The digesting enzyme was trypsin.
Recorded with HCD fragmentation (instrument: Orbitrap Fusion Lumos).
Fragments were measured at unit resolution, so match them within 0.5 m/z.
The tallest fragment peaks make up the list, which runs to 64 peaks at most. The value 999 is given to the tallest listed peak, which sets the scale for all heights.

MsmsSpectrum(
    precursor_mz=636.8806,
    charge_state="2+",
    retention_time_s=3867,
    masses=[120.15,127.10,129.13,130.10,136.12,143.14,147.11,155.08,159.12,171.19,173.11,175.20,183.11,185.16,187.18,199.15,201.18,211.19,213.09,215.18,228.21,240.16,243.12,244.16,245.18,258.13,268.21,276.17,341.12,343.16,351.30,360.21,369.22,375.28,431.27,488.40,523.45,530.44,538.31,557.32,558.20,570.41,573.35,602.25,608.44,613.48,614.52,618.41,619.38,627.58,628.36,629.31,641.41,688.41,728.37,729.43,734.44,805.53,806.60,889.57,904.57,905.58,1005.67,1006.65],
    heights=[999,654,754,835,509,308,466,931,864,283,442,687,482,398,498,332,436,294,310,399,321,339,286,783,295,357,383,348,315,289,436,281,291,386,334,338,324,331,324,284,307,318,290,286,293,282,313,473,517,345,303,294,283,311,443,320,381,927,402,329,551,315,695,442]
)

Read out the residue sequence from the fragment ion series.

The precursor ion at m/z 636.8806 carries charge 2+, so its neutral mass is 1271.747 Da.

Starting from water plus a proton (19.018), the y series reads from the C-terminus:
y1 147.11: +128.09 = K/Q
y2 276.17: +129.06 = E
y3 375.28: +99.11 = V
y4 488.40: +113.12 = L/I
y6 734.44: +246.04 = a gap that fits D + M, or F + V, or M(+15.99) + V (order open)
y7 805.53: +71.09 = A
y8 904.57: +99.04 = V
y9 1005.67: +101.10 = T
Last y -> MH+ (whole peptide): 267.08 = unidentified residues

b ladder, read from the N-terminal end, beginning with a proton (1.007):
b2 155.08: +154.07 = a gap that fits G + P (order open)
b3 268.21: +113.13 = L/I
b4 369.22: +101.01 = T

These steps get as far as [gap 154.07]LTVA[gap 246.04]LVE(K/Q), leaving the gaps open. I and L are not distinguished.

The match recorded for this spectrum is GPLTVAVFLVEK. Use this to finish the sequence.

- GP: calculated 154.074, observed 154.07
- VF: calculated 246.137, observed 246.04
Peptide mass: 1271.749 Da (calculated).

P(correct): 99%
Fragment assignments: 147.11 y1, 276.17 y2, 375.28 y3, 488.40 y4, 734.44 y6, 805.53 y7, 904.57 y8, 1005.67 y9, 608.44 y11++, 155.08 b2, 268.21 b3, 369.22 b4, 129.13 y1-H2O, 127.10 a2, 240.16 a3, 120.15 immonium F, 806.60 y7 M+1, 905.58 y8 M+1, 1006.65 y9 M+1